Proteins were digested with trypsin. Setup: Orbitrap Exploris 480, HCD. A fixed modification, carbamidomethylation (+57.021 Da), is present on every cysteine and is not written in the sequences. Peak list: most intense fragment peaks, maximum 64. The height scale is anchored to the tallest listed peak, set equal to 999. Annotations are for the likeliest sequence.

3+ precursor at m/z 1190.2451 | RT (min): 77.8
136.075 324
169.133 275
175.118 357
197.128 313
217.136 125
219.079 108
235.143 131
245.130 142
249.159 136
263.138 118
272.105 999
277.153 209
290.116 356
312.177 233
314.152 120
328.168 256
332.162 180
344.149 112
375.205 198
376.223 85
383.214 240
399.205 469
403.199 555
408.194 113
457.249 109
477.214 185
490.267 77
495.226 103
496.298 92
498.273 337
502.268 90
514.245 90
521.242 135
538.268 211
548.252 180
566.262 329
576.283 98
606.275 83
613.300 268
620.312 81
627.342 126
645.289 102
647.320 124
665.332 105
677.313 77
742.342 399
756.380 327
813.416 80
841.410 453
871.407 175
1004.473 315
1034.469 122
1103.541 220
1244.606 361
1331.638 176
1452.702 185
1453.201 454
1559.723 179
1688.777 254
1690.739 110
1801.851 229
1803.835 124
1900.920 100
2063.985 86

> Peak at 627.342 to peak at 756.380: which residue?
The interval measures 129.038 and matches glutamate (E), residue mass 129.043.

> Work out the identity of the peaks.
272.105 → b(3)-H2O+
403.199 → b(4)+
399.205 → internal-PVMA
1453.201 → y(25)++ iso1
1244.606 → y(10)+
175.118 → y(1)+
290.116 → b(3)+
498.273 → internal-PVMAV
566.262 → b(5)+
756.380 → y(6)+
136.075 → Y immonium
197.128 → internal-VP
169.133 → internal-VP-CO
613.300 → internal-PVMAVD
328.168 → internal-PVM
1688.777 → y(14)+
383.214 → y(3)+
312.177 → y(2)+
1801.851 → y(15)+
538.268 → a(5)+
277.153 → internal-LY
375.205 → a(4)+
1452.702 → y(25)++
332.162 → internal-SML
548.252 → b(5)-H2O+
1559.723 → y(13)+
1331.638 → y(11)+
871.407 → y(7)+
245.130 → internal-ML
249.159 → internal-LY-CO
235.143 → internal-YV-CO
627.342 → y(5)+
217.136 → internal-ML-CO
647.320 → b(6)-H2O+
1034.469 → y(8)+
314.152 → internal-SML-H2O
263.138 → internal-YV
408.194 → internal-MLY
219.079 → internal-SM
665.332 → b(6)+
495.226 → internal-SMLY
1900.920 → y(16)+
496.298 → y(4)+
2063.985 → y(17)+
376.223 → internal-LYV

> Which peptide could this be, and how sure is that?
#1 ASMLYVPVMAVDEVYVIENNSPLYDEMLAHR	0.99

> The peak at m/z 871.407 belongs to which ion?
The ion y(7)+ gives the peak at m/z 871.407; it corresponds to the last 7 residues (DEMLAHR), charge 1+.

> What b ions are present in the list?
b3, b4, b5 and b6.